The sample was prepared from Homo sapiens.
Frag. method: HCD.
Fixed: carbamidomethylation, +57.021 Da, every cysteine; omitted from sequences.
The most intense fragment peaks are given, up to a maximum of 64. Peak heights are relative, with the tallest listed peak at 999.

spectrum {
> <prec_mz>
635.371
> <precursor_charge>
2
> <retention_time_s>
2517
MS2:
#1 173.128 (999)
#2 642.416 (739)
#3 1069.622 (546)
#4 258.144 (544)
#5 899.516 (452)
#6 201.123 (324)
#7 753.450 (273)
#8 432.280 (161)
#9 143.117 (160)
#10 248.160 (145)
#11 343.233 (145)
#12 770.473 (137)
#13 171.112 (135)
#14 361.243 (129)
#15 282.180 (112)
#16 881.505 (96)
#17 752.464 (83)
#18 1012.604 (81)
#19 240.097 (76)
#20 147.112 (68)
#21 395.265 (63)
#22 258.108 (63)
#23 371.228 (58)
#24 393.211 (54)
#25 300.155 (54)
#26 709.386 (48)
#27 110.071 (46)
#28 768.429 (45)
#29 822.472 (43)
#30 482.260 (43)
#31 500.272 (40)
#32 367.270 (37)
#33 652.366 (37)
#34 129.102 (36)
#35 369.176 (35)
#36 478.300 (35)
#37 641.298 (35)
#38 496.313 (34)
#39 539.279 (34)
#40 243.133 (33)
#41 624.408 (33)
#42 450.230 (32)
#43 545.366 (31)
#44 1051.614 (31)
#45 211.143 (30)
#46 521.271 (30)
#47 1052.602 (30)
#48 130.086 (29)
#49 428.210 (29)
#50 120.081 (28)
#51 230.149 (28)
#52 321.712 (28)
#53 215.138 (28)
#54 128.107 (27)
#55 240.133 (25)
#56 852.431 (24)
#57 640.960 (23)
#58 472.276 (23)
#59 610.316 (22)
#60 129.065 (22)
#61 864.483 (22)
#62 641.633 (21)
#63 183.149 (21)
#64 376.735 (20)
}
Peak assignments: 147.112 y1 | 248.160 y2 | 361.243 y3 | 432.280 y4 | 545.366 y5 | 642.416 y6 | 321.712 y6^2 | 770.473 y7 | 899.516 y8 | 1012.604 y9 | 1069.622 y10 | 201.123 b2 | 258.144 b3 | 371.228 b4 | 500.272 b5 | 129.102 y1-H2O | 130.086 y1-NH3 | 343.233 y3-H2O | 624.408 y6-H2O | 752.464 y7-H2O | 753.450 y7-NH3 | 376.735 y7-H2O^2 | 881.505 y8-H2O | 1051.614 y10-H2O | 1052.602 y10-NH3 | 240.133 b3-H2O | 482.260 b5-H2O | 610.316 b6-H2O | 173.128 a2 | 230.149 a3 | 472.276 a5 | 143.117 internal LG-CO | 171.112 internal LG | 183.149 internal PL-CO | 211.143 internal PL | 215.138 internal LT | 240.097 internal EQ-H2O | 243.133 internal LE | 258.108 internal EQ | 282.180 internal PLA | 300.155 internal GLE | 395.265 internal PLAL | 428.210 internal GLEQ | 496.313 internal PLALT
Proposed peptide: SLGLEQPLALTK, probability 0.99
Modifications: none | Chemical formula: C57H100N14O18 | Monoisotopic mass: 1268.7340 Da | Cleavages seen: 10 of 11 | Species: Homo sapiens | Observed mass: 1268.727 Da | Residues whose order the peaks leave open: S1-L2